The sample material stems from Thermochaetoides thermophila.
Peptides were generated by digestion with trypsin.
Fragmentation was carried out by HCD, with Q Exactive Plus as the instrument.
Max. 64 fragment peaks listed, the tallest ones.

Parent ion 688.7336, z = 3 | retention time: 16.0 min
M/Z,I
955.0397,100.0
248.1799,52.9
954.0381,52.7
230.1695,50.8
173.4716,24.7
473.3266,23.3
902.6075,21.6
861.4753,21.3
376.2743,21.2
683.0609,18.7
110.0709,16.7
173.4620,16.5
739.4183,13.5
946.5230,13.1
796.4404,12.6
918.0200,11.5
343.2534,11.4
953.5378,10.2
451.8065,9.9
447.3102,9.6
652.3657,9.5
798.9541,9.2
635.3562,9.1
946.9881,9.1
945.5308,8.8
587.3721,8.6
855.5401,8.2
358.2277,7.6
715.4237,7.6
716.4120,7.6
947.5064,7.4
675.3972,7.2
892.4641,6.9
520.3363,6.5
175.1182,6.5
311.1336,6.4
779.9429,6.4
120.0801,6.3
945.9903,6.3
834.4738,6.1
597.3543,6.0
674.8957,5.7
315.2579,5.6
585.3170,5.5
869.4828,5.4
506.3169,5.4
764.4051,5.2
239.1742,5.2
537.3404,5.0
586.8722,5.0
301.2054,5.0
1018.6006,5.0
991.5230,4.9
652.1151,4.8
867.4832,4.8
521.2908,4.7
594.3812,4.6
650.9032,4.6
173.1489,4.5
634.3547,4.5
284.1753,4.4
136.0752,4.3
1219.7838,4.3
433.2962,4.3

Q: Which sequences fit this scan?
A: {"(+229.16)-LYEEQVK(+229.16)ENPK(+229.16)": "99%"}

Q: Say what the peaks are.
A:
- y1+ +K(+229.16), 376.2743
- y2+ +P, 473.3266
- y3+ +N, 587.3721
- y4+ +E, 716.4120
- y5++ +K(+229.16), 537.3404
- y6++ +V, 586.8722
- y7++ +Q, 650.9032
- y8++ +E, 715.4237
- y9++ +E, 779.9429
- y10++ +Y, 861.4753
- b1+ +(+229.16)-L, 343.2534
- b2+ +Y, 506.3169
- b3+ +E, 635.3562
- b4+ +E, 764.4051
- b5+ +Q, 892.4641
- b6+ +V, 991.5230
- b7++ +K(+229.16), 674.8957
- b8++ +E, 739.4183
- b9++ +N, 796.4404
- a1+, 315.2579
- precursor-NH3+++, 683.0609
- immonium Y, 136.0752
- intact tag, 230.1695
- b7++ 13C, 675.3972